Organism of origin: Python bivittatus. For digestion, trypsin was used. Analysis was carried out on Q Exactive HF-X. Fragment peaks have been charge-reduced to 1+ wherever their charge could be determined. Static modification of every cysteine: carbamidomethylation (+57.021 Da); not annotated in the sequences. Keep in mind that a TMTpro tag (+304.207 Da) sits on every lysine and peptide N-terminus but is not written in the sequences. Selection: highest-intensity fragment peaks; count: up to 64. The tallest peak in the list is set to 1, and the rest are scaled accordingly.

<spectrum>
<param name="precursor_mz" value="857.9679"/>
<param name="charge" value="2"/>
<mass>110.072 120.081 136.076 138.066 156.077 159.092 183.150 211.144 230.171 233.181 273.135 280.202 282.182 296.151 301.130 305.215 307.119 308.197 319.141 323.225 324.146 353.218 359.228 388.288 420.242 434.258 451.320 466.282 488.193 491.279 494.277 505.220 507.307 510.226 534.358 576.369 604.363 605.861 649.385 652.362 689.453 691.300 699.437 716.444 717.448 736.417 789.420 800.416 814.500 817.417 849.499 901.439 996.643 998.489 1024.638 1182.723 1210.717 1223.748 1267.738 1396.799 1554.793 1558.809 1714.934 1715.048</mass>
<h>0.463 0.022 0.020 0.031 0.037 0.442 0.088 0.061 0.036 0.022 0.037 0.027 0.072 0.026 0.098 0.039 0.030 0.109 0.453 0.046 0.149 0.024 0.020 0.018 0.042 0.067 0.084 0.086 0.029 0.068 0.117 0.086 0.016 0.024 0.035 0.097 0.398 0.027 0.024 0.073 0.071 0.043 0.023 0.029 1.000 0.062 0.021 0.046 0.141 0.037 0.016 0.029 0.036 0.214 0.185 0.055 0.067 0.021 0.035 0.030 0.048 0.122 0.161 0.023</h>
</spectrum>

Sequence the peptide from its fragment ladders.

Precursor m/z = 857.9679, charge = 2+, neutral mass = 1713.921 Da.

y ladder (C-terminus first), start = water + proton (19.018):
y2 319.141: +300.123 = a gap that fits H + Y, or N + W (order open)
y3 505.220: +186.079 = W
y4 691.300: +186.080 = W
y6 901.439: +210.139 = a gap that fits L/I + P (order open)
y7 998.489: +97.050 = P
What is left from the last y ion to MH+: 716.44 = an unassigned stretch

Take a proton (1.007) as the start and read the b series from the N-terminus:
b1 434.258: +433.251 = E with the terminal +304.21
b2 491.279: +57.021 = G
b3 604.363: +113.084 = L/I
b4 717.448: +113.085 = L/I
b5 814.500: +97.052 = P
b7 1024.638: +210.138 = a gap that fits L/I + P (order open)
b8 1210.717: +186.079 = W
b9 1396.799: +186.082 = W
Going from the last b ion to the whole peptide (MH+ minus water): 300.12 = a gap that fits H + Y, or N + W (order open)

Partial sequence: EGLLP<gap 210.138>WW<gap 300.123>. Each L may be isoleucine.

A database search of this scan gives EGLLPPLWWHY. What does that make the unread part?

210.138: PL, 210.137 by calculation
300.123: HY, 300.122 by calculation
Its calculated mass is 1713.920 Da, and the precursor gives 1713.921.

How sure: 99%
Ions assigned: b4 717.45, immonium H 110.07, y2 319.14, immonium W 159.09, b3 604.36, y7 998.49, b7 1024.64, p 1714.93, int WH 324.15, b5 814.50, int PPLW 494.28, int LPP 308.20, y2-H2O 301.13, a3 576.37, int LP-CO 183.15, y3 505.22, a4 689.45, b2 491.28, b1 434.26, b8 1210.72, int LP 211.14, a8 1182.72, y4 691.30, cleaved tag 305.22, int PPLWWH 817.42, a7 996.64, b9 1396.80, y6 901.44, int WH-CO 296.15, int WWH 510.23, b4-H2O 699.44, immonium Y 136.08